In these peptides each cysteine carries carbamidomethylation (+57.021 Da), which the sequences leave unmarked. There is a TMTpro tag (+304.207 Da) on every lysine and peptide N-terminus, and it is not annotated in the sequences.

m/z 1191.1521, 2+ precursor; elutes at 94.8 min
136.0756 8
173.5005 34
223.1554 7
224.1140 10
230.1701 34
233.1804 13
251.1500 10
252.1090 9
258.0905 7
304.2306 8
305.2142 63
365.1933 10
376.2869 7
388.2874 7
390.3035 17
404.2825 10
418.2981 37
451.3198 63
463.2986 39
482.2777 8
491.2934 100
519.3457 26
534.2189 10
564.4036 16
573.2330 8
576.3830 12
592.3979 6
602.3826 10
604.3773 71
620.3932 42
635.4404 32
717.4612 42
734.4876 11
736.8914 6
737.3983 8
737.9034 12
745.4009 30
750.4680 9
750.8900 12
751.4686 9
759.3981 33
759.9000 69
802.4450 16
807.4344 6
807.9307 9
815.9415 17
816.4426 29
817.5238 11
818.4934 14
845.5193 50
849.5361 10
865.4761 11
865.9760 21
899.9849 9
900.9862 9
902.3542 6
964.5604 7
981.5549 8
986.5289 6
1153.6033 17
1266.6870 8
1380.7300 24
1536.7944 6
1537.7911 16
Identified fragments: 451.3198 (y1 +K), 564.4036 (y2 +L), 635.4404 (y3 +A), 750.4680 (y4 +D), 849.5361 (y5 +V), 964.5604 (y6 +D), 1536.7944 (y11), 491.2934 (b1 +W), 604.3773 (b2 +I), 717.4612 (b3 +L), 845.5193 (b4 +Q), 759.9000 (y11-H2O 2+), 463.2986 (a1), 576.3830 (a2), 817.5238 (a4), 258.0905 (int(PC)), 573.2330 (int(PCSLD)), 305.2142 (cleaved tag)
Match: WILQPCSLDDVDALK (99%)
Molecular formula: C95[13C]14H175N21[15N]4O31S; Precursor error: -2.6 ppm; Share of listed intensity explained: 48%

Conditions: The material is from Rattus norvegicus. Digestion: trypsin. Tandem mass spectra were obtained on Orbitrap Fusion by means of HCD fragmentation.